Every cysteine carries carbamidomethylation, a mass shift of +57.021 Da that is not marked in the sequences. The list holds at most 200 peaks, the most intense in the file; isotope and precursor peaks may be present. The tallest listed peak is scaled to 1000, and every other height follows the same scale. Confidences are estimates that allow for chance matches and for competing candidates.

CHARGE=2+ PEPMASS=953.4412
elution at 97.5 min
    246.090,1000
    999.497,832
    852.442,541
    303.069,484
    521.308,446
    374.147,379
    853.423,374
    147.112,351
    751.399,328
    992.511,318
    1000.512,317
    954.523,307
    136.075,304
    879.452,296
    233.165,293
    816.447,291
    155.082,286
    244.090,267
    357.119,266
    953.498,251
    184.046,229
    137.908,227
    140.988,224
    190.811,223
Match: MNQADSM[Oxidation]IFTTENFLK
Certainty: 0.90
Alternatives: nothing close
Theoretical neutral mass: 1904.8648 Da
Intensity explained: 53%
Backbone bonds with an ion: 7 of 15
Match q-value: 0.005
Observed mass: 1904.868 Da
Order taken from the database: M1-N2, A4-I8, T11-E12, N13-L15
Fragment ions:
y1+: 147.112
EN internal: 244.090
b2+: 246.090
b3-NH3+: 357.119
b3+: 374.147
y4+: 521.308
y6+: 751.399
y7+: 852.442
y8+: 999.497
y8+ M+1: 1000.512

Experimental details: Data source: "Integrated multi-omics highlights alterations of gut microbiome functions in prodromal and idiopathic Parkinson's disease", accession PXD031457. Fecal proteins reduced (DTT), alkylated (iodoacetamide), SP3 bead clean-up, trypsin digestion, two peptide elution fractions; nanoLC on Acclaim PepMap C18 coupled via TriVersa NanoMate to Q Exactive HF, full MS 350-1550 m/z at 120,000 resolution, label-free. Sample conditions: organism: human gut metagenome; material: feces. The enzyme used for digestion was trypsin. Instrument used: Q Exactive HF.